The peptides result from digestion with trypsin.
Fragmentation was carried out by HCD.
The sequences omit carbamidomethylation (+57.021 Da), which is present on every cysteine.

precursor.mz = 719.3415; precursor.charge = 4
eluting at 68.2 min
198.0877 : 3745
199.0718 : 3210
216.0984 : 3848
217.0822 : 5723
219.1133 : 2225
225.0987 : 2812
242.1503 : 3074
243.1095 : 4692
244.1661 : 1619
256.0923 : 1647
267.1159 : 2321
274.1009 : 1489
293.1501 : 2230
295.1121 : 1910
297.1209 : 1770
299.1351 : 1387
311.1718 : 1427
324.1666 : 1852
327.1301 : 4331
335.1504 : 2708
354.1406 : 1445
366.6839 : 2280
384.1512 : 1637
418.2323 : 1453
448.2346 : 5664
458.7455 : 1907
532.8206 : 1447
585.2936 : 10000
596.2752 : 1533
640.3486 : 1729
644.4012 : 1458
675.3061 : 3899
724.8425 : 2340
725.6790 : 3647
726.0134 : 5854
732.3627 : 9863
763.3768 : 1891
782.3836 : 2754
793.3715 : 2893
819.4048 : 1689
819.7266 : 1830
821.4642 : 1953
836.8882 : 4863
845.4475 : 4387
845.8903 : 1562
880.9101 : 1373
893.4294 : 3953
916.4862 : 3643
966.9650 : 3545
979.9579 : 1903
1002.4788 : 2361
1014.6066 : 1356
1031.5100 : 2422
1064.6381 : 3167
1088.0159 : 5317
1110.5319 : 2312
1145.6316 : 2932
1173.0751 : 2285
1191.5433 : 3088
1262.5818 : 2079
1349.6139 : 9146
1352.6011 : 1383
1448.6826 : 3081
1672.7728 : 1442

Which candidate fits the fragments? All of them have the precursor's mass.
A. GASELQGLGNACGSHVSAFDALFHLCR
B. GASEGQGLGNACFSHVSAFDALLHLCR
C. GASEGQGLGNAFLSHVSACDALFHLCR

The answer is C. Matched fragment ions of the b and y series: 11 for A, 12 for B and 29 for C.

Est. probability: 99%
Fragment matches: 585.2936 y(4)+, 732.3627 y(5)+, 1349.6139 y(11)+, 726.0134 y(19)+++ iso1, 217.0822 internal-SE, 448.2346 y(3)+, 1088.0159 y(19)++, 836.8882 y(14)++, 243.1095 internal-GQG, 845.4475 y(6)+, 327.1301 b(4)-H2O+, 893.4294 y(15)++, 675.3061 y(11)++, 216.0984 b(3)+, 198.0877 b(3)-H2O+, 725.6790 y(19)+++, 916.4862 y(7)+, 966.9650 y(16)++, 199.0718 internal-SE-H2O, 1191.5433 y(9)+, 1448.6826 y(12)+, 793.3715 y(13)++, 225.0987 internal-SH, 782.3836 y(21)+++, 335.1504 y(2)+, 1031.5100 y(8)+, 1002.4788 y(17)++, 724.8425 y(12)++, 1173.0751 y(21)++, 366.6839 y(5)++, 293.1501 y(4)++, 219.1133 internal-AF, 1262.5818 y(10)+, 458.7455 y(7)++, 763.3768 b(16)++, 324.1666 internal-SHV, 384.1512 b(5)-H2O+, 596.2752 y(9)++, 1672.7728 y(14)+